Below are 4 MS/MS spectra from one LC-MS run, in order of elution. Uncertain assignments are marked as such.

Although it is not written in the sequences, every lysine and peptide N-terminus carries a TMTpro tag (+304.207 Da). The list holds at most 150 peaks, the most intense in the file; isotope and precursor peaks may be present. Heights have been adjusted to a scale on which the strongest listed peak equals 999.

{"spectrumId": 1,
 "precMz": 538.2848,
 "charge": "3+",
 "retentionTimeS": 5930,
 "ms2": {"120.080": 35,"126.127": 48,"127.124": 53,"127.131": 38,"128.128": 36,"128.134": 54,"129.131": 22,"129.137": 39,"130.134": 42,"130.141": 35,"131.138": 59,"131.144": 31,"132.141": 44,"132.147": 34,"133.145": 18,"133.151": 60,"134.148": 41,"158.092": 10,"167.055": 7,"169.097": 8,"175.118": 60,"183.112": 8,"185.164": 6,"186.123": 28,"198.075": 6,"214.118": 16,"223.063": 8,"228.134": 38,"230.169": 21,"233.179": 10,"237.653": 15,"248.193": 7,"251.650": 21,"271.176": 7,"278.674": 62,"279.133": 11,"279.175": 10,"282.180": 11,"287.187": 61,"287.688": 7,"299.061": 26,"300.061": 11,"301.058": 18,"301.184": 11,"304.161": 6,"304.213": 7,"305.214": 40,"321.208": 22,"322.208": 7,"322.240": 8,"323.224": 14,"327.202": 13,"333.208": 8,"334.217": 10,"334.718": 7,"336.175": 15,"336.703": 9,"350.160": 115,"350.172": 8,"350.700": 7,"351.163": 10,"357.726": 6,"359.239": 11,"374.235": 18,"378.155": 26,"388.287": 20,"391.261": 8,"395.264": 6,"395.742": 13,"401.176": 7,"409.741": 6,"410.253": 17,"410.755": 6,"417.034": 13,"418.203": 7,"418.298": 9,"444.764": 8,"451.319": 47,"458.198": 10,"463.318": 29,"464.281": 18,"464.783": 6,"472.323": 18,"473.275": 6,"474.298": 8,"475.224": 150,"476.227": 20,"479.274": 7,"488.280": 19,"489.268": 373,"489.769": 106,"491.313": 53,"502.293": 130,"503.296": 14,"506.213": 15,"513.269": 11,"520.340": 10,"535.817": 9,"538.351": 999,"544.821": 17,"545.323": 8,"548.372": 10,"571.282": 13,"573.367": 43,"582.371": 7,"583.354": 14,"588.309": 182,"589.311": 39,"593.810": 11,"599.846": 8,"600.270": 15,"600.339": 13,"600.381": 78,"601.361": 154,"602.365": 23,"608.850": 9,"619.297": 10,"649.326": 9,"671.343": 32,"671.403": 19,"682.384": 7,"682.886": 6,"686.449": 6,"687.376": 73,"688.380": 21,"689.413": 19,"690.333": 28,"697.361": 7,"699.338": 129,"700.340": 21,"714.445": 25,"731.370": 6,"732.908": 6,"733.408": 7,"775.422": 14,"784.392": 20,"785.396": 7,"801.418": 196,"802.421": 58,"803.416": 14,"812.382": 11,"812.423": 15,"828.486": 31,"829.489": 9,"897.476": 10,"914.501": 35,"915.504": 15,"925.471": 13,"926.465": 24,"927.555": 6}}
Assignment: S(ph)QVINVIGNER [almost certain, 99%]
Intensity explained: 45%
Cleavages seen: 9 of 10
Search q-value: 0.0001
Precursor neutral mass: 1611.833 Da
Explained peaks: 126.127 tag reporter; 127.124 tag reporter; 127.131 tag reporter; 128.128 tag reporter; 128.134 tag reporter; 129.131 tag reporter; 129.137 tag reporter; 130.134 tag reporter; 130.141 tag reporter; 131.138 tag reporter; 131.144 tag reporter; 132.141 tag reporter; 132.147 tag reporter; 133.145 tag reporter; 133.151 tag reporter; 134.148 tag reporter; 158.092 y1-NH3+; 175.118 y1+; 186.123 NV-CO internal; 214.118 NV internal; 228.134 QV internal; 304.161 y2+; 305.214 intact tag; 327.202 VIN internal; 401.176 y3-NH3+; 418.203 y3+; 458.198 y4-NH3+; 475.224 y4+; 476.227 y4+ iso1; 502.293 b2-H3PO4+; 503.296 b2-H3PO4+ iso1; 571.282 y5-NH3+; 588.309 y5+; 589.311 y5+ iso1; 600.270 b2+; 601.361 b3-H3PO4+; 602.365 b3-H3PO4+ iso1; 671.343 a3+; 687.376 y6+; 688.380 y6+ iso1; 699.338 b3+; 700.340 b3+ iso1; 714.445 b4-H3PO4+; 784.392 y7-NH3+; 785.396 y7-NH3+ iso1; 801.418 y7+; 802.421 y7+ iso1; 812.423 b4+; 828.486 b5-H3PO4+; 829.489 b5-H3PO4+ iso1; 897.476 y8-NH3+; 914.501 y8+; 915.504 y8+ iso1; 926.465 b5+; 927.555 b6-H3PO4+

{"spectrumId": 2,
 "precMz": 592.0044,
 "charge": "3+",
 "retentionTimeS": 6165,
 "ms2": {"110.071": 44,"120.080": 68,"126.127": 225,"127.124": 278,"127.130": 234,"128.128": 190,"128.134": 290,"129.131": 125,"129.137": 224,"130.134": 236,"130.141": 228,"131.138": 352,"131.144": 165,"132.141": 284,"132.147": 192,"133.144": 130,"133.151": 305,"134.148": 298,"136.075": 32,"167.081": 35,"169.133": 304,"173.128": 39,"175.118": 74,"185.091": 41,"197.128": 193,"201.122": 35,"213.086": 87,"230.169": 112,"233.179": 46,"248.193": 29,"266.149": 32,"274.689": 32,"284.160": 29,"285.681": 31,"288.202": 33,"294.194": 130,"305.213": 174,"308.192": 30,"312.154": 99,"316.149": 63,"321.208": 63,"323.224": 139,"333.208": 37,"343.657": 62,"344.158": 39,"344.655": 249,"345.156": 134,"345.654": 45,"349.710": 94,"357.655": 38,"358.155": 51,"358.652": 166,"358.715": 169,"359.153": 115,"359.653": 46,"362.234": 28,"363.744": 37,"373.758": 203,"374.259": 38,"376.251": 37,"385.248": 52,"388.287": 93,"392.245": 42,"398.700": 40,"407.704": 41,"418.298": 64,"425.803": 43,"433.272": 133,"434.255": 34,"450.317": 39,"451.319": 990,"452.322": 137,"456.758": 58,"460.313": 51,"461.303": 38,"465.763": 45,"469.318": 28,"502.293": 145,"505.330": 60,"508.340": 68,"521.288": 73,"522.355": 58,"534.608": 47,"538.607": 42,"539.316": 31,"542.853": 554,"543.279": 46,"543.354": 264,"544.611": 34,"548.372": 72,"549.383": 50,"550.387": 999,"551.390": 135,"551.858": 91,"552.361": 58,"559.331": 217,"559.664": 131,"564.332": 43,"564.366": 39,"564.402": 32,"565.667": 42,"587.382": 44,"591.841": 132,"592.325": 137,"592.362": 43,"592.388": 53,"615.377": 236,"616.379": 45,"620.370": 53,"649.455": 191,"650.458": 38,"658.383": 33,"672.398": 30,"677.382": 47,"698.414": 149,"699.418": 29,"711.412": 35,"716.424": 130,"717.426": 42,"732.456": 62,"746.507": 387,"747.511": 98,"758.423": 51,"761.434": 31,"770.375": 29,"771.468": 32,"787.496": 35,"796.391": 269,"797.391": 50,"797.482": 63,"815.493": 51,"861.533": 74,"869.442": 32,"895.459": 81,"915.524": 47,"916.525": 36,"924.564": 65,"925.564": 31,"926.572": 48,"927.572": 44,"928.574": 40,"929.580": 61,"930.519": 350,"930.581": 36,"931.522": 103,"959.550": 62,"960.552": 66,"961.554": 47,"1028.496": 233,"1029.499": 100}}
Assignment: QS(ph)LTVDPVVK [almost certain, 99%]
Intensity explained: 60%
Cleavages seen: 6 of 9
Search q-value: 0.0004
Precursor neutral mass: 1772.991 Da
Explained peaks: 126.127 tag reporter; 127.124 tag reporter; 127.130 tag reporter; 128.128 tag reporter; 128.134 tag reporter; 129.131 tag reporter; 129.137 tag reporter; 130.134 tag reporter; 130.141 tag reporter; 131.138 tag reporter; 131.144 tag reporter; 132.141 tag reporter; 132.147 tag reporter; 133.144 tag reporter; 133.151 tag reporter; 134.148 tag reporter; 169.133 PV-CO internal; 173.128 TV-CO internal; 185.091 DP-CO internal; 197.128 PV internal; 201.122 TV internal; 213.086 DP internal; 305.213 intact tag; 312.154 VDP internal; 316.149 TVD internal; 373.758 y4++; 374.259 y4++ iso1; 433.272 b1+; 451.319 y1+; 452.322 y1+ iso1; 502.293 b2-H3PO4+; 550.387 y2+; 551.390 y2+ iso1; 615.377 b3-H3PO4+; 616.379 b3-H3PO4+ iso1; 649.455 y3+; 650.458 y3+ iso1; 716.424 b4-H3PO4+; 717.426 b4-H3PO4+ iso1; 746.507 y4+; 747.511 y4+ iso1; 796.391 b4-H2O+; 797.391 b4-H2O+ iso1; 815.493 b5-H3PO4+; 861.533 y5+; 895.459 b5-H2O+; 930.519 b6-H3PO4+; 931.522 b6-H3PO4+ iso1; 1028.496 b6+; 1029.499 b6+ iso1

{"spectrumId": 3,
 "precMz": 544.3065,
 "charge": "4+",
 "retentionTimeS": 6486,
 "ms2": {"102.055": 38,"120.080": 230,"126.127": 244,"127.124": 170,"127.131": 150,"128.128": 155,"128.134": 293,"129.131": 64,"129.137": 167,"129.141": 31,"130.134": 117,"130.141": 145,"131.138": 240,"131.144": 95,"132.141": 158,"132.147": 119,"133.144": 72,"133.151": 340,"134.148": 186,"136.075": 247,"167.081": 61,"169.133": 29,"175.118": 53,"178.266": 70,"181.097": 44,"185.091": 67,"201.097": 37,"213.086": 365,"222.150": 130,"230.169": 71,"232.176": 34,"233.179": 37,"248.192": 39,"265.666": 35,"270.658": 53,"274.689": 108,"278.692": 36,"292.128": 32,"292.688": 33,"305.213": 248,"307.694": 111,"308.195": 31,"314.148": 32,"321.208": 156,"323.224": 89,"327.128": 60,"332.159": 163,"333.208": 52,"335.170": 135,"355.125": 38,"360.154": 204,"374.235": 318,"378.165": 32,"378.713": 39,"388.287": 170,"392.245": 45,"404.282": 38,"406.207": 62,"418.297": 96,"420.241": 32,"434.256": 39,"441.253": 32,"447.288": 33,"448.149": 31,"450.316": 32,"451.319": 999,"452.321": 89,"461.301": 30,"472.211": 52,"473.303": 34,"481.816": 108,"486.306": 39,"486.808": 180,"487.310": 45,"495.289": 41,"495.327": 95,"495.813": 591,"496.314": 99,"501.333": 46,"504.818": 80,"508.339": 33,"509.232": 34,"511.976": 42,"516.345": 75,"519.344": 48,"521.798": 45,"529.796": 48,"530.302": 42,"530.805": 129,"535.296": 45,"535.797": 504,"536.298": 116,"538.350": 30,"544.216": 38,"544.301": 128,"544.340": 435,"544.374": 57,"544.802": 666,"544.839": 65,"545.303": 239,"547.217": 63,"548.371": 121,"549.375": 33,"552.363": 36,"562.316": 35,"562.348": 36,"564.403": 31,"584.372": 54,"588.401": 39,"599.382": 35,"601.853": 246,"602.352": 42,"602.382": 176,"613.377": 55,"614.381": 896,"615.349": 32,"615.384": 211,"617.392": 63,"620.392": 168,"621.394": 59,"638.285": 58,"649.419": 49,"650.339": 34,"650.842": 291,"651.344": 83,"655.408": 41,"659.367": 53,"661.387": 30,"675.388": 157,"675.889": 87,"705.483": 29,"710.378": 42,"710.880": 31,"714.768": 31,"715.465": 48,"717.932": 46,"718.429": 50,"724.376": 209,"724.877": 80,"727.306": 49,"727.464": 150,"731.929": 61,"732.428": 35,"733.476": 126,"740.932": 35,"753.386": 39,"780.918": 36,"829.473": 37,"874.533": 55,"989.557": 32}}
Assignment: S(ph)PSKPDFLYK [highly likely, 95%]
Intensity explained: 58%
Cleavages seen: 6 of 9
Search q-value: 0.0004
Precursor neutral mass: 2173.197 Da
Explained peaks: 120.080 imm(F); 126.127 tag reporter; 127.124 tag reporter; 127.131 tag reporter; 128.128 tag reporter; 128.134 tag reporter; 129.131 tag reporter; 129.137 tag reporter; 129.141 tag reporter; 130.134 tag reporter; 130.141 tag reporter; 131.138 tag reporter; 131.144 tag reporter; 132.141 tag reporter; 132.147 tag reporter; 133.144 tag reporter; 133.151 tag reporter; 134.148 tag reporter; 136.075 imm(Y); 167.081 PS-H2O internal; 185.091 PS internal; 213.086 PD internal; 305.213 intact tag; 307.694 y2++; 308.195 y2++ iso1; 360.154 PDF internal; 451.319 y1+; 452.321 y1+ iso1; 472.211 b1+; 495.813 b4-H3PO4++; 496.314 b4-H3PO4++ iso1; 535.296 y6-NH3++; 535.797 b4-H2O++; 536.298 b4-H2O++ iso1; 599.382 PSK-H2O internal; 601.853 b6-H3PO4++; 602.352 b6-H3PO4++ iso1; 614.381 y2+; 615.384 y2+ iso1; 617.392 PSK internal; 638.285 b3-H2O+; 650.842 b6++; 651.344 b6++ iso1; 675.388 b7-H3PO4++; 675.889 b7-H3PO4++ iso1; 724.376 b7++; 724.877 b7++ iso1; 727.464 y3+; 731.929 b8-H3PO4++; 732.428 b8-H3PO4++ iso1; 780.918 b8++; 829.473 PSKPD internal; 874.533 y4+; 989.557 y5+

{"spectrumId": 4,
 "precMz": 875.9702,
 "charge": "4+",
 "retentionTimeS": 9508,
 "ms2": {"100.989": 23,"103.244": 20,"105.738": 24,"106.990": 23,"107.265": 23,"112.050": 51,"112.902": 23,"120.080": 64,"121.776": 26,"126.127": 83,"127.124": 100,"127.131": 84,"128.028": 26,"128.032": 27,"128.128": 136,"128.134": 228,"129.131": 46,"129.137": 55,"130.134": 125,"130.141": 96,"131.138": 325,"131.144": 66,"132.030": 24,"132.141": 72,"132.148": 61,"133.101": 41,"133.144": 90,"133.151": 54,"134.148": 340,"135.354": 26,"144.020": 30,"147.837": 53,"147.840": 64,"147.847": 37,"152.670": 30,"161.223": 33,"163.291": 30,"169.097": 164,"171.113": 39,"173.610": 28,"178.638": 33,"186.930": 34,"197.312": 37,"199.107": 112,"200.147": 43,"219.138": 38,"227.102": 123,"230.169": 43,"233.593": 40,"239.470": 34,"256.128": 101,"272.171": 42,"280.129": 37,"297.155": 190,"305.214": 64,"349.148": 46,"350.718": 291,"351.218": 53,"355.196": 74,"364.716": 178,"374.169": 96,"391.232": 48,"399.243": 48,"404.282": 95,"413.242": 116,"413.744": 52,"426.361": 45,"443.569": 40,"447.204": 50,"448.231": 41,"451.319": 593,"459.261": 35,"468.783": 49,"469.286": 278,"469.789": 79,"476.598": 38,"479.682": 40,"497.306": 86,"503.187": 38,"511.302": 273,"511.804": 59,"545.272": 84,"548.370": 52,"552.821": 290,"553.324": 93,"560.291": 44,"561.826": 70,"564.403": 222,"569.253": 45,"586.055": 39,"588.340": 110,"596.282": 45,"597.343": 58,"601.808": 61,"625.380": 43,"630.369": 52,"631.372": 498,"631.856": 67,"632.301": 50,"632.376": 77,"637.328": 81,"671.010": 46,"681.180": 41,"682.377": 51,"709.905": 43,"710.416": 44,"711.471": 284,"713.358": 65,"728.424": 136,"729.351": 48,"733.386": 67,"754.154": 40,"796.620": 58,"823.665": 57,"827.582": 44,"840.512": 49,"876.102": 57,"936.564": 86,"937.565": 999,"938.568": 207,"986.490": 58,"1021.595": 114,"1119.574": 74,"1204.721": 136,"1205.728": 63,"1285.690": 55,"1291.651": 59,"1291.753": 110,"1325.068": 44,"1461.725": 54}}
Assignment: VSAS(ph)PPPVTASTPAQFTSVSPAVPEFLK [more likely than not, 80%]; VS(ph)ASPPPVTASTPAQFTSVSPAVPEFLK [less likely, 10%]
Same sequence; the site is what is uncertain.
Precursor neutral mass: 3499.852 Da
Explained peaks (top candidate): 120.080 imm(F); 126.127 tag reporter; 127.124 tag reporter; 127.131 tag reporter; 128.128 tag reporter; 128.134 tag reporter; 129.131 tag reporter; 129.137 tag reporter; 130.134 tag reporter; 130.141 tag reporter; 131.138 tag reporter; 131.144 tag reporter; 132.141 tag reporter; 132.148 tag reporter; 133.144 tag reporter; 133.151 tag reporter; 134.148 tag reporter; 169.097 PA internal; 171.113 AV internal; 199.107 TP internal; 227.102 PE internal; 256.128 SPA internal; 297.155 PAQ internal; 305.214 intact tag; 355.196 VSPA internal; 374.169 PEF internal; 391.232 PPPV internal; 404.282 b1+; 451.319 y1+; 469.286 y5++; 469.789 y5++ iso1; 545.272 PAQFT internal; 564.403 y2+; 631.372 b4-H3PO4+; 632.301 PAQFTS internal; 632.376 b4-H3PO4+ iso1; 711.471 y3+; 728.424 b5-H3PO4+; 729.351 b4+; 840.512 y4+; 937.565 y5+; 938.568 y5+ iso1; 1021.595 b8-H3PO4+; 1119.574 b8+; 1204.721 y8+; 1205.728 y8+ iso1; 1291.651 b10+; 1291.753 y9+; 1461.725 b12-H2O+

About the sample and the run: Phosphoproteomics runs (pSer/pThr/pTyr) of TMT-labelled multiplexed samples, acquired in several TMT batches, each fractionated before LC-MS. Sample details: fraction: 1. The digestion used trypsin. These are HCD spectra.